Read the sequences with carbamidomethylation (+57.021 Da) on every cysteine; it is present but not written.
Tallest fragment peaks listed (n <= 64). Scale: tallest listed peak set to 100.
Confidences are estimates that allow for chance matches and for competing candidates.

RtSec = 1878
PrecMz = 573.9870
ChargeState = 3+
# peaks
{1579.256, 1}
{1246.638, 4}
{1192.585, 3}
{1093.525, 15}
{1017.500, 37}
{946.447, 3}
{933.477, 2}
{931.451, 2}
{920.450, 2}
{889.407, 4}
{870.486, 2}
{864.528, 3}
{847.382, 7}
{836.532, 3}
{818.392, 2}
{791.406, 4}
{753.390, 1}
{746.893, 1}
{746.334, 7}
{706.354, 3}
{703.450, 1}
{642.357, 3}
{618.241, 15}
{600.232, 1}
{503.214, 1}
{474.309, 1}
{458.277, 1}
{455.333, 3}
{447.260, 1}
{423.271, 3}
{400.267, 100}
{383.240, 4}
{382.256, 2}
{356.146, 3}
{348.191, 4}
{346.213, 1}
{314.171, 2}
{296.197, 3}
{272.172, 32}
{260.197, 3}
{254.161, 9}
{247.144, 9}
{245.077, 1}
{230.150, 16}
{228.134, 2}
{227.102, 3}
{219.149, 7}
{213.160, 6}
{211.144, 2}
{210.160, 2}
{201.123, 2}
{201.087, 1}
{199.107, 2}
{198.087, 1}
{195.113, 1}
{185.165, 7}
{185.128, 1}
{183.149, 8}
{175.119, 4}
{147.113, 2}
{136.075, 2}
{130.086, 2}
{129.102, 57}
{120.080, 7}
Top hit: KVFVTKPEEFDPRK, probability 99%
Modified residues: none; Bond coverage: 7 of 13; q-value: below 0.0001; From protein: Class II fructose-1,6-bisphosphate aldolase (fba, A0A0B7GVL6); Protein positions: 292-305; Order not fixed by the main ion series: K1-V2, F3-V4, T5-K6, E9-D11, P12-R13
Annotated peaks:
* 147.113 = y1
* 400.267 = y3
* 791.406 = y6
* 920.450 = y7
* 1017.500 = y8
* 1246.638 = y10
* 746.893 = y12²⁺
* 474.309 = b4
* 703.450 = b6
* 129.102 = y1-H2O
* 130.086 = y1-NH3
* 382.256 = y3-H2O
* 383.240 = y3-NH3
* 210.160 = b2-H2O
* 211.144 = b2-NH3
* 346.213 = internal VFV
* 348.191 = internal FVT
* 356.146 = internal PEE
* 447.260 = internal VFVT
* 503.214 = internal PEEF
* 618.241 = internal PEEFD
* 120.080 = Imm-F

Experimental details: The sample: organism: Treponema phagedenis; material: cell pellet. Enzyme used for proteolysis: trypsin. Mass spectrometer: Q Exactive.